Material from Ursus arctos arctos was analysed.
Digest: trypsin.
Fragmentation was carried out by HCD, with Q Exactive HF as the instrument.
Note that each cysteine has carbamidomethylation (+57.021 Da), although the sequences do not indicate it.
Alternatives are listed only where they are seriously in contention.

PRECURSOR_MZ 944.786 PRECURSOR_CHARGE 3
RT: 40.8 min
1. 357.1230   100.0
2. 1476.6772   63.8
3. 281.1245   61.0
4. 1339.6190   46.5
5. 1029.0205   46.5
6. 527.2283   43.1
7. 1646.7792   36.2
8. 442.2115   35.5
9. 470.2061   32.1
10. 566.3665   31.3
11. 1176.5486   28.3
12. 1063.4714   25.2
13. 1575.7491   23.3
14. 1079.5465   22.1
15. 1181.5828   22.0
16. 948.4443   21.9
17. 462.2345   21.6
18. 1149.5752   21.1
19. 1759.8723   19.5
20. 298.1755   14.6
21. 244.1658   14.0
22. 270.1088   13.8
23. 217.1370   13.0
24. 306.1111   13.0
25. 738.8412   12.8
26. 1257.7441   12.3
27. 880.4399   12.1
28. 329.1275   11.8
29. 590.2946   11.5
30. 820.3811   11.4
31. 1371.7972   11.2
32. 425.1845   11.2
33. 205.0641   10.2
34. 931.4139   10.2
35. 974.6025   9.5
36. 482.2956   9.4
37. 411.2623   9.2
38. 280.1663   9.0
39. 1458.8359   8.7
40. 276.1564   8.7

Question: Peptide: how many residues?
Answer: Length: 24 residues.

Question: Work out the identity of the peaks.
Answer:
  276.1564 y2 +EK
  462.2345 y3 +W
  590.2946 y4 +Q
  820.3811 y6 +TE
  948.4443 y7 +Q
  1063.4714 y8 +D
  1176.5486 y9 +L
  1339.6190 y10 +Y
  1476.6772 y11 +H
  738.8412 y11²⁺
  1575.7491 y12 +V
  1646.7792 y13 +A
  1759.8723 y14 +I
  880.4399 y14²⁺
  1029.0205 y17²⁺ +PTV
  1079.5465 y18²⁺ +T
  931.4139 y7-NH3
  357.1230 b3-NH3
  470.2061 b4-NH3
  527.2283 b5-NH3
  280.1663 internal-PTV-H2O
  298.1755 internal-PTV
  411.2623 internal-PTVI
  482.2956 internal-PTVIA

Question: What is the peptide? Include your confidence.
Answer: QNMIGMTPTVIAVHYLDQTEQWEK
Estimated confidence: high

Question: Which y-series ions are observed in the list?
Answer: y2, y3, y4, y6, y7, y8, y9, y10, y11, y12, y13, y14, y17 and y18.

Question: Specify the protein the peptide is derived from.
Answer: Complement C3 (C3, A0A452SFT3, Ursus americanus), residues 1029 to 1052; the same sequence is also encoded elsewhere (other genes: 1).

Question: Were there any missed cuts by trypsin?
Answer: Missed sites: 0.

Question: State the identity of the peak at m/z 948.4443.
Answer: m/z 948.4443 corresponds to y7, i.e. the last 7 residues (QTEQWEK), charge 1+.